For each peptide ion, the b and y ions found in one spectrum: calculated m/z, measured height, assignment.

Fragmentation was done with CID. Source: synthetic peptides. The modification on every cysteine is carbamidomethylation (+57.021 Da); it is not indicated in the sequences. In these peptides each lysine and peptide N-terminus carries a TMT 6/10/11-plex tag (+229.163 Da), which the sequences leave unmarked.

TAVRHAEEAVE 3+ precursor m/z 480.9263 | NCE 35
148.06 40 y1
247.13 20 y2
497.79 20 b7++
562.31 30 b8++
597.83 300 b9++
647.29 999 y6

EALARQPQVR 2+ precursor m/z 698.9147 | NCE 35
274.19 10 y2
359.21 120 b1
385.74 20 b5++
402.25 20 y3
430.25 70 b2
449.77 20 b6++
484.29 10 y8++
499.30 180 y4
519.81 999 y9++
543.33 70 b3
562.32 120 b8++
611.86 170 b9++
614.37 80 b4
627.36 150 y5
770.47 130 b5
783.46 20 y6
854.50 20 y7
898.53 80 b6
967.58 10 y8
1038.62 50 y9
1123.64 30 b8
1222.71 220 b9

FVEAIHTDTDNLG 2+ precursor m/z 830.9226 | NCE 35
377.24 20 b1
463.77 40 b6++
476.31 20 b2
514.29 60 b7++
571.81 80 b8++
605.35 90 b3
622.33 70 b9++
642.81 180 y12++
676.39 140 b4
679.84 350 b10++
735.32 20 y7
736.86 849 b11++
789.47 290 b5
793.41 999 b12++
872.37 100 y8
926.53 160 b6
985.46 10 y9
1027.58 60 b7
1056.50 20 y10
1142.60 50 b8

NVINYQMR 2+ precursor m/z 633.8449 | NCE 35
299.14 50 y4++
306.16 70 y2
344.21 689 b1
356.17 30 y5++
412.71 20 y6++
434.22 90 y3
443.28 799 b2
462.24 40 y7++
556.37 859 b3
597.28 350 y4
670.41 999 b4
711.32 410 y5
824.41 909 y6
833.47 480 b5
923.48 599 y7
961.53 809 b6
1092.57 390 b7

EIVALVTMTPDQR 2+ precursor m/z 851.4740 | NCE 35
303.18 979 y2
359.21 440 b1
418.20 10 y3
472.30 470 b2
474.23 50 y8++
515.26 150 y4
530.78 80 y9++
571.37 519 b3
615.83 10 y11++
616.30 140 y5
642.40 819 b4
747.35 170 y6
755.49 999 b5
854.55 350 b6
947.46 470 y8
955.60 360 b7
1060.55 370 y9
1086.64 90 b8
1131.58 519 y10
1187.69 440 b9
1230.65 370 y11
1343.74 240 y12
1399.77 410 b11
1527.83 30 b12

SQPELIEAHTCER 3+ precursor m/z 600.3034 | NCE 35
175.12 60 y1
304.16 30 y2
317.20 30 b1
351.65 160 y5++
387.17 230 y6++
445.26 330 b2
451.69 140 y7++
464.19 200 y3
508.23 250 y8++
542.31 50 b3
565.24 959 y4
617.84 200 b9++
629.30 10 y10++
668.36 230 b10++
671.36 799 b4
677.82 40 y11++
702.30 679 y5
741.85 40 y12++
748.37 90 b11++
773.34 549 y6
784.44 999 b5
812.90 390 b12++
897.52 230 b6
902.38 609 y7
1015.46 180 y8
1026.57 230 b7
1097.60 250 b8
1128.55 30 y9